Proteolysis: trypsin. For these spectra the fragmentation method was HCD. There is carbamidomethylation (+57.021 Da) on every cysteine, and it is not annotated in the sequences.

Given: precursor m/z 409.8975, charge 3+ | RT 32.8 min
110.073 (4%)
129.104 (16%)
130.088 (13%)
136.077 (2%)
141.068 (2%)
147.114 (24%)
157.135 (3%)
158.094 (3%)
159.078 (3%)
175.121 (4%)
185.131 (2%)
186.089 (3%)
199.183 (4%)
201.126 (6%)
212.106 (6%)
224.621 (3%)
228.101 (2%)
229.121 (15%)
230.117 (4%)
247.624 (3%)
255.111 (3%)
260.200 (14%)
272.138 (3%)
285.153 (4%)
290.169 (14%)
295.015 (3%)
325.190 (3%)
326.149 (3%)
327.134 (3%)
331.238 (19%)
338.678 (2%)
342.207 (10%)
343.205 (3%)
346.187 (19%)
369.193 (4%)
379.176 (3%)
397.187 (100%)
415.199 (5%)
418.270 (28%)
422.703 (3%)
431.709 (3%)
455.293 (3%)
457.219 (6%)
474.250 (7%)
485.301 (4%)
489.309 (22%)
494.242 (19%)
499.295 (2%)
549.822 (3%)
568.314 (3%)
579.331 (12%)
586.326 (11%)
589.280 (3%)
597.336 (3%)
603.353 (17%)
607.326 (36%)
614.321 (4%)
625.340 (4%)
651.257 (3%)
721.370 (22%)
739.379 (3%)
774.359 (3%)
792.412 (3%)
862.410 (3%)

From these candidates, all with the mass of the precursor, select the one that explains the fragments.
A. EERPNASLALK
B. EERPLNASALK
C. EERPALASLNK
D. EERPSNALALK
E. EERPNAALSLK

B = EERPLNASALK.

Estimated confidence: 0.99
Peaks accounted for: 129.104 -> y1-H2O; 130.088 -> y1-NH3; 141.068 -> int. AS-H2O; 147.114 -> y1; 157.135 -> int. AL-CO; 158.094 -> int. NA-CO; 159.078 -> int. AS; 185.131 -> int. AL; 186.089 -> int. NA; 201.126 -> y4-NH3(2+); 212.106 -> int. ASA-H2O; 230.117 -> int. ASA; 247.624 -> b4-H2O(2+); 260.200 -> y2; 325.190 -> int. PLN; 331.238 -> y3; 397.187 -> b3-H2O; 415.199 -> b3; 418.270 -> y4; 485.301 -> y9(2+); 489.309 -> y5; 494.242 -> b4-H2O; 549.822 -> y10(2+); 586.326 -> y6-NH3; 603.353 -> y6; 607.326 -> b5-H2O; 625.340 -> b5; 721.370 -> b6-H2O; 739.379 -> b6; 792.412 -> b7-H2O